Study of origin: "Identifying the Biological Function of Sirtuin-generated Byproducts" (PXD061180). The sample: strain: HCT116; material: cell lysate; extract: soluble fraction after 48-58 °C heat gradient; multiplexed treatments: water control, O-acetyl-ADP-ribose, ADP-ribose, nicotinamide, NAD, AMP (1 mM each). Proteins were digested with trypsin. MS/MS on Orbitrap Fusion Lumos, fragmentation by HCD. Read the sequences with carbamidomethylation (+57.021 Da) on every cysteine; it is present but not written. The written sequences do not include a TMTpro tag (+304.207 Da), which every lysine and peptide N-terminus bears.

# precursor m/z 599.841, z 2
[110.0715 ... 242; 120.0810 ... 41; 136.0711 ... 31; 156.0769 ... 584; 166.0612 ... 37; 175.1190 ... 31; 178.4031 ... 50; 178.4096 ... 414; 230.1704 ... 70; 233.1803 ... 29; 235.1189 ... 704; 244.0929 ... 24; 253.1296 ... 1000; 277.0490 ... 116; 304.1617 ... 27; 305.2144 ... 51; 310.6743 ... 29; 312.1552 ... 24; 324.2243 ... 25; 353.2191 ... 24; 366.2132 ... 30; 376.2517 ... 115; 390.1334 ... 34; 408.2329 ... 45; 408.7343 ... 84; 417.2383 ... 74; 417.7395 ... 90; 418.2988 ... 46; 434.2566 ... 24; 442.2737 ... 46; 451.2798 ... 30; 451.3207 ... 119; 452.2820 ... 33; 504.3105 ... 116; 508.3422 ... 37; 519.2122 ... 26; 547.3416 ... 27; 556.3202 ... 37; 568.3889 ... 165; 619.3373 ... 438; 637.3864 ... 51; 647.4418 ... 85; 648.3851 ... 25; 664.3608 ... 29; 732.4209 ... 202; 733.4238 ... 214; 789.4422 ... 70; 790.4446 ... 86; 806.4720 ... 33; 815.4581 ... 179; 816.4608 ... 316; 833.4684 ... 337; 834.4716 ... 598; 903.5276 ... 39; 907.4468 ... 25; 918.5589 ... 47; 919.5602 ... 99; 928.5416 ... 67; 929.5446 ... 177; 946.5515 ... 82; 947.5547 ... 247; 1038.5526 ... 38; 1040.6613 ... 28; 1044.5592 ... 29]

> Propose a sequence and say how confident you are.
AQDITLPH 0.99

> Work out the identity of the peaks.
156.0769 [y1] | 253.1296 [y2] | 366.2132 [y3] | 376.2517 [b1] | 504.3105 [b2] | 619.3373 [b3] | 732.4209 [b4] | 833.4684 [b5] | 946.5515 [b6] | 235.1189 [y2-H2O] | 815.4581 [b5-H2O] | 928.5416 [b6-H2O] | 918.5589 [a6] | 244.0929 [int(QD)] | 110.0715 [imm H] | 305.2144 [whole tag]